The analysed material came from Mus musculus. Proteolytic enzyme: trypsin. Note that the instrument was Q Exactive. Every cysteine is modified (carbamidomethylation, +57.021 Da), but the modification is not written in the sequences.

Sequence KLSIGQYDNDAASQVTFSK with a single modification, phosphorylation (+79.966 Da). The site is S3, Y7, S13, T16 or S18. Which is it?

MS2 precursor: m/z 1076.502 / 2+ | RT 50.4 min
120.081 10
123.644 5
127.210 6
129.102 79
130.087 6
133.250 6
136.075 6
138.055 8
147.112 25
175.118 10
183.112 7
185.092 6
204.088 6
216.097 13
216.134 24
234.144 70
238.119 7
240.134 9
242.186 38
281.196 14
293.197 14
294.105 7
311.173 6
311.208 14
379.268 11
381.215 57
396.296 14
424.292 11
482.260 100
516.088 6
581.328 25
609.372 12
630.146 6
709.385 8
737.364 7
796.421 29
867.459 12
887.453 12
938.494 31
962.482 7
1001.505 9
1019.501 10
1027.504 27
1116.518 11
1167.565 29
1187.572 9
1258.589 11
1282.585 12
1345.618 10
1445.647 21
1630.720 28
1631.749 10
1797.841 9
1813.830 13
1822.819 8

Site: S3. Peptide: KLS(ph)IGQYDNDAASQVTFSK. Fits S3, not Y7: y13+ at 1445.647 and y15+ at 1630.720. S3 accounts for y7+ at 796.421, y9+ at 938.494 and y11+ at 1167.565, which S13 cannot do. For y4+ at 482.260, y7+ at 796.421 and y9+ at 938.494, S3 gives a match and placement on T16 gives none.

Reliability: 0.99
Assigned peaks: y4+ (482.26) | y1-H2O+ (129.10) | y2+ (234.14) | y3+ (381.22) | b2+ (242.19) | y9+ (938.49) | y7+ (796.42) | y11+ (1167.57) | y15+ (1630.72) | parent-H3PO4++ (1027.50) | y1+ (147.11) | y5+ (581.33) | y2-H2O+ (216.13) | y13+ (1445.65) | b3-H3PO4+ (311.21) | internal SQ (216.10) | b8-H3PO4+ (887.45) | b6-H3PO4+ (609.37) | y12+ (1282.59) | y8+ (867.46) | b4-H3PO4+ (424.29) | b12-H3PO4+ (1258.59) | b10-H3PO4+ (1116.52) | immonium F (120.08) | b13-H3PO4+ (1345.62) | b11-H3PO4+ (1187.57) | b9-H3PO4+ (1001.51) | y6+ (709.39) | y1-NH3+ (130.09) | immonium Y (136.08)